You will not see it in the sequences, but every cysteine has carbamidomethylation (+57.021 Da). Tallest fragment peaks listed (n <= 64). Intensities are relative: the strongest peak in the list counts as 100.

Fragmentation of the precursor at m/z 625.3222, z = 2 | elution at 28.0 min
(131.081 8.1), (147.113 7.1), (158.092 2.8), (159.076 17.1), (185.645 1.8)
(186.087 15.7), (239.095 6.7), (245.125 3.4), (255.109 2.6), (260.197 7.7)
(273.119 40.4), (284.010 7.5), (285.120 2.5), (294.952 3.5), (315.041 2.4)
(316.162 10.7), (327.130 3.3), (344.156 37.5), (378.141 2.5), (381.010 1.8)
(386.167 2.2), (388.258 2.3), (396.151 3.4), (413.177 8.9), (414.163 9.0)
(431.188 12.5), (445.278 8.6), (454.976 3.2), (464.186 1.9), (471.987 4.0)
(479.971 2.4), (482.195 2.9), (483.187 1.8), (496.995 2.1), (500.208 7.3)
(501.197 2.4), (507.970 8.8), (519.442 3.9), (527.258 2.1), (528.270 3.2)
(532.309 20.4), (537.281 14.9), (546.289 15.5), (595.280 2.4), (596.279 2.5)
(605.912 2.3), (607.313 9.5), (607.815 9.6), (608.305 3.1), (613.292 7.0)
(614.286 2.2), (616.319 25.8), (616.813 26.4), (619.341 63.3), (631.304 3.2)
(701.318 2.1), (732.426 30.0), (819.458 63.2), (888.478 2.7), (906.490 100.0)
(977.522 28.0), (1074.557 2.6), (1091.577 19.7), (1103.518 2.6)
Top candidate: SANASSLSSGQLK
Match confidence: very strong, 99%
Mods: none | Calculated mass: 1248.6310 Da | Protein: Activity-dependent neuroprotector homeobox protein (ADNP, Q9H2P0) | Position in protein: 396-408 | Organism: Homo sapiens | Precursor neutral mass: 1248.630 Da | Residues the ladder does not order: S1-A2
Peak assignments:
- a2, 131.08
- y1, 147.11
- internal AN-28, 158.09
- b2, 159.08
- internal AN, 186.09
- a3, 245.13
- b3-18, 255.11
- y2, 260.20
- b3, 273.12
- a4, 316.16
- b4-17, 327.13
- b4, 344.16
- y3, 388.26
- b5-18, 413.18
- b5-17, 414.16
- b5, 431.19
- y4, 445.28
- b6-18, 500.21
- b6-17, 501.20
- y5, 532.31
- y11-18(2+), 537.28
- y11(2+), 546.29
- b7-18, 613.29
- precursor-18(2+), 616.32
- precursor-17(2+), 616.81
- y6, 619.34
- b7, 631.30
- y7, 732.43
- y8, 819.46
- y9-18, 888.48
- y9, 906.49
- y10, 977.52
- y11, 1091.58

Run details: The biological source of the sample is Homo sapiens. Fragmented using HCD.